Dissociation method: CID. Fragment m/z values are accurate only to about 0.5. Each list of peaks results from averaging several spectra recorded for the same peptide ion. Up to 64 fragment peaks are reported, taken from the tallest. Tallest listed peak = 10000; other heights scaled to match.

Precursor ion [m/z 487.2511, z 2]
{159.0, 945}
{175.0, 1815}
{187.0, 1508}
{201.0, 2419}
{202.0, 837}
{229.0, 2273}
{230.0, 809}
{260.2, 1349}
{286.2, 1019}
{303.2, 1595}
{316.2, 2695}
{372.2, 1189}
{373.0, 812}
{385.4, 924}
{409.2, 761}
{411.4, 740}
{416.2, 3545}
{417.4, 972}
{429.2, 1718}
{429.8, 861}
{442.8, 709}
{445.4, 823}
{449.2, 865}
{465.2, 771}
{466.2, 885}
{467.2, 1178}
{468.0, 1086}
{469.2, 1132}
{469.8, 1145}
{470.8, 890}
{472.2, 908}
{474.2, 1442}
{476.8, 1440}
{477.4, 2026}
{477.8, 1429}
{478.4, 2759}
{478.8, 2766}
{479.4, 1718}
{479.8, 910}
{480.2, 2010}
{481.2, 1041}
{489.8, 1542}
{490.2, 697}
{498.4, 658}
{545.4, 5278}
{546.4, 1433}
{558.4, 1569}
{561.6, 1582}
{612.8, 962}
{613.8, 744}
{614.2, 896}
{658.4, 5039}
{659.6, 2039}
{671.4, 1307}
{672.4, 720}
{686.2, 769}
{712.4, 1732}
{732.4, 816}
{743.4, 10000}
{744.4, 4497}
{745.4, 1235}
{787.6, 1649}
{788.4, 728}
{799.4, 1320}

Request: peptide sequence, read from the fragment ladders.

The neutral mass calculated from the precursor m/z 487.2511 and charge 2+ is 972.488 Da.

Starting from water plus a proton (19.018), the y series reads from the C-terminus:
y1 175.0: +156.0 = R
y2 303.2: +128.2 = K/Q
y3 416.2: +113.0 = L/I
y4 545.4: +129.2 = E
y5 658.4: +113.0 = L/I
y6 787.6: +129.2 = E
From: last y ion; to: whole peptide (MH+); difference: 185.9 = a gap that could be W, or A + D, or E + G, or S + V

Reading from the N-terminal end, the b series starts at a proton (1.007):
b ion 187.0: +186.0 = a gap that could be W, or A + D, or E + G, or S + V
b ion 316.2: +129.2 = E
b ion 429.2: +113.0 = L/I
b ion 558.4: +129.2 = E
b ion 671.4: +113.0 = L/I
b ion 799.4: +128.0 = K/Q
From the final b ion to the whole peptide (MH+ minus water): 156.1 = R

From these steps alone: [186.0 Da]ELEL(K/Q)R. L = Leu or Ile.

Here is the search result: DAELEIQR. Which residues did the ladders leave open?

The gap of 186.0 is DA, calculated 186.064.
The peptide's calculated mass is 972.488 Da.

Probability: 99%
Peak annotations: 175.0 = y1, 303.2 = y2, 416.2 = y3, 545.4 = y4, 658.4 = y5, 787.6 = y6, 187.0 = b2, 316.2 = b3, 429.2 = b4, 558.4 = b5, 671.4 = b6, 799.4 = b7, 286.2 = y2-NH3, 411.4 = b4-H2O, 159.0 = a2, 478.4 = p-H2O²⁺, 417.4 = y3+i, 546.4 = y4+i, 659.6 = y5+i, 672.4 = b6+i, 788.4 = y6+i